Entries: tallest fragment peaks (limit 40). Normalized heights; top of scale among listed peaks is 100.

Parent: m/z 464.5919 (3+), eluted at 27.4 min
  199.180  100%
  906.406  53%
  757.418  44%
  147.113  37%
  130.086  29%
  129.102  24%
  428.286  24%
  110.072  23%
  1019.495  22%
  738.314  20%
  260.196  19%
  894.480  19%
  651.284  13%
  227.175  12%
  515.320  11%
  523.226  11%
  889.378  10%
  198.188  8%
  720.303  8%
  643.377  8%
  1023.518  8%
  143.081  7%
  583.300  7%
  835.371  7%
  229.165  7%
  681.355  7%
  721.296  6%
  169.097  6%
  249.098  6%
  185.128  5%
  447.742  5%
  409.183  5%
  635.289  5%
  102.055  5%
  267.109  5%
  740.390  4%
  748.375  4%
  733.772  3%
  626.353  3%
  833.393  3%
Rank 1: LIAAEHNQSPAIK
Reliability: 99%
Modifications: none
Formula: C61H102N18O19
Theoretical neutral mass: 1390.7569 Da
Bonds covered: 9 of 12
Protein match: Spectrin alpha chain (A0A5K4F8H0)
Protein positions: 1990-2002
Observed mass: 1390.754 Da
Order not fixed by the main ion series: P10-A11
Peaks accounted for:
  199.180  100% a2+
  906.406  53% ?
  757.418  44% y7+
  147.113  37% y1+
  130.086  29% y1-NH3+
  129.102  24% y1-H2O+
  428.286  24% y4+
  110.072  23% H immonium
  1019.495  22% ?
  738.314  20% ?
  260.196  19% y2+
  894.480  19% y8+
  651.284  13% ?
  227.175  12% b2+
  515.320  11% y5+
  523.226  11% ?
  889.378  10% ?
  198.188  8% ?
  720.303  8% ?
  643.377  8% y6+
  1023.518  8% y9+
  143.081  7% int(AA)
  583.300  7% y11++
  835.371  7% ?
  229.165  7% ?
  681.355  7% ?
  721.296  6% ?
  169.097  6% int(PA)
  249.098  6% int(EH-H2O)
  185.128  5% int(IA)
  447.742  5% y8++
  409.183  5% int(AAEH)
  635.289  5% ?
  102.055  5% E immonium
  267.109  5% int(EH)
  740.390  4% y7-NH3+
  748.375  4% ?
  733.772  3% ?
  626.353  3% y6-NH3+
  833.393  3% ?

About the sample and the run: Organism(s): Schistosoma mansoni. Conditions of this sample: material: esophageal fragment of adult worm; time: adult, 45 days after mouse infection. Enzyme used for proteolysis: trypsin. The experiment used Q Exactive HF as its mass spectrometer.